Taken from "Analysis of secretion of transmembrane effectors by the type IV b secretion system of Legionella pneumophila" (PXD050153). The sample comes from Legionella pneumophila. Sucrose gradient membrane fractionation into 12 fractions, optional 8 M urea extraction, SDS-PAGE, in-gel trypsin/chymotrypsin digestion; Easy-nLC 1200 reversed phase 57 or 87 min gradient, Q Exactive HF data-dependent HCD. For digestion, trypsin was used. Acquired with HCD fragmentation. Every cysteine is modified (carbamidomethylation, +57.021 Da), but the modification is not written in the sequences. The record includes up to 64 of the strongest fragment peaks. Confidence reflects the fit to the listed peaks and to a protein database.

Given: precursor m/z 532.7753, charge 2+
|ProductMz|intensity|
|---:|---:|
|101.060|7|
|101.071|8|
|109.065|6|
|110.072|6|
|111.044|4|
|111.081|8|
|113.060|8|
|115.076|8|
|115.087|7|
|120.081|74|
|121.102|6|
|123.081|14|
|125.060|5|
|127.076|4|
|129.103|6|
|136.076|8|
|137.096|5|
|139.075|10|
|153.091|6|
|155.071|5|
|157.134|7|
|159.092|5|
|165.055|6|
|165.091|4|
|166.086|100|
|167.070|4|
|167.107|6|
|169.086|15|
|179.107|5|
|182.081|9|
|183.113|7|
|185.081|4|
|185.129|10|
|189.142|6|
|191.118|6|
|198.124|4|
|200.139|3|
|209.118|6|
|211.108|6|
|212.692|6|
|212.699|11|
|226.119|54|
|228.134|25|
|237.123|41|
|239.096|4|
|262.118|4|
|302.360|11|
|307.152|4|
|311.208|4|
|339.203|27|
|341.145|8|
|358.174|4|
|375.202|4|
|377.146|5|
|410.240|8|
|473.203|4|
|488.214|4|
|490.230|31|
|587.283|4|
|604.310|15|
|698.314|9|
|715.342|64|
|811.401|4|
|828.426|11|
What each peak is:
166.09,y1 +F
237.12,y2 +A
228.13,b2 +LN
375.20,b3 +F
490.23,b4 +D
587.28,b5 +P
715.34,b6 +Q
828.43,b7 +I
211.11,b2-NH3
358.17,b3-NH3
473.20,b4-NH3
698.31,b6-NH3
811.40,b7-NH3
200.14,a2
157.13,int(IA-CO)
185.13,int(IA)
198.12,int(PQ-CO)
226.12,int(PQ)
262.12,int(NF)
339.20,int(PQI)
341.15,int(DPQ)
377.15,int(NFD)
410.24,int(PQIA)
488.21,int(FDPQ)
101.07,imm. Q
120.08,imm. F
Sequences that fit:
1. LNFDPQIAF (0.99)
PTMs: none; Molecular formula: C51H73N11O14; Calculated mass: 1063.5338 Da; Mass error: +2.1 ppm; Matched intensity: 67%; Bonds covered: 7 of 8; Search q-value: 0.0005; Observed mass: 1063.536 Da; Termini: one end was not made by the enzyme